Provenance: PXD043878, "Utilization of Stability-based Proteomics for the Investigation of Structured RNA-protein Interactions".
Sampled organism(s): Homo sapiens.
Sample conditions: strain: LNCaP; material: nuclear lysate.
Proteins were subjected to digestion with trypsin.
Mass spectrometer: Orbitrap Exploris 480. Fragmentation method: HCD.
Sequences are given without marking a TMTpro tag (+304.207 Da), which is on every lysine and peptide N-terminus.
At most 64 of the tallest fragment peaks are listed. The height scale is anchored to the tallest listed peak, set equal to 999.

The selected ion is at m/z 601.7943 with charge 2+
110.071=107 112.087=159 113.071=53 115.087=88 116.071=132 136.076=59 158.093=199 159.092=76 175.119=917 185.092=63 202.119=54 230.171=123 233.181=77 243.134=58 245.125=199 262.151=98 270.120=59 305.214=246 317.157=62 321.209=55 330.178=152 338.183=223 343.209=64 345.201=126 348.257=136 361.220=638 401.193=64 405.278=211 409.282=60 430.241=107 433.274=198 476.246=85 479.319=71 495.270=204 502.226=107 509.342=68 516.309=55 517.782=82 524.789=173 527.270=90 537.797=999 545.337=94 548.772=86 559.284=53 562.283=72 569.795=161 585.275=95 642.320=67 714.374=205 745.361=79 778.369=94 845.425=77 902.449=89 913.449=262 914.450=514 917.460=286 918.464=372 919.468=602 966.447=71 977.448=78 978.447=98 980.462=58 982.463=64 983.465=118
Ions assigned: 112.087 R-NH3 immonium, 158.093 y1-NH3, 175.119 y1, 245.125 y2-NH3, 262.151 y2, 305.214 cleaved tag, 343.209 y3-H2O, 361.220 y3, 405.278 a1, 433.274 b1, 476.246 y4, 516.309 b2-CH4SO, 559.284 y5-CH4SO, 569.795 prec-CH4SO 2+, 778.369 b4-CH4SO
Best match: QM(+15.99)M(+15.99)DVSR
Probability: 99%
Modified residues: oxidation on M2 and oxidation on M3 | Precursor error: -1.3 ppm | Bonds covered: 5 of 6 | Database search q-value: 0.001 | From protein: Transport and Golgi organization protein 1 homolog (MIA3, Q5JRA6) | Species: Homo sapiens | Precursor neutral mass: 1201.574 Da